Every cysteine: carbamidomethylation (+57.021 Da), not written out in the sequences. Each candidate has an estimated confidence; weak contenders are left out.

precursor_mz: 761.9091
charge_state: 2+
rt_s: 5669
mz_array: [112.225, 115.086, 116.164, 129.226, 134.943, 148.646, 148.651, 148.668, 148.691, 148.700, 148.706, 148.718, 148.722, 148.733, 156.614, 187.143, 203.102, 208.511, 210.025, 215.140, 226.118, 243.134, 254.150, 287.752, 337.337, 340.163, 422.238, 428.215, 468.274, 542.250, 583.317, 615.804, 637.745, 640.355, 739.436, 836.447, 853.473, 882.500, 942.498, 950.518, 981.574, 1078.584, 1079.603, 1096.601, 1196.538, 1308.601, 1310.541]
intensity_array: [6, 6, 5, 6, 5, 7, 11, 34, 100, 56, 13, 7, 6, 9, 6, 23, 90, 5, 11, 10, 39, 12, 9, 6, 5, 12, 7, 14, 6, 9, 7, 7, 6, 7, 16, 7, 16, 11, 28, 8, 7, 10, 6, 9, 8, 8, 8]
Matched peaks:
y2 203.10
y4 428.22
y5 542.25
b2 243.13
b6 583.32
b9 882.50
b10 981.57
b11-NH3 1078.58
a2 215.14
internal-PGV 254.15
internal-NPQ 340.16
Interpretation: IEPGVSVSLVNPQPS (probable)
Mods: none
Chemical formula: C67H111N17O23
Error: -0.1 ppm
Intensity explained: 27%
Bonds covered: 6 of 14
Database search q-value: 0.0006
Source protein: Leucine--tRNA ligase, cytoplasmic (LARS1, Q9P2J5)
Residues: 1063-1077
Order not fixed by the main ion series: I1-E2, P3-S6, V7-L9, P12-Q13, P14-S15

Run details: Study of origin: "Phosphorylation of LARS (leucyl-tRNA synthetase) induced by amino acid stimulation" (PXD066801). The specimen is from Homo sapiens. Experimental condition: strain: HEK293T; material: cells; genotype: overexpression of FLAG-tagged LARS; extract: anti-FLAG affinity purification, in-gel digest of LARS band. Proteins were subjected to digestion with trypsin. Run on Orbitrap Eclipse.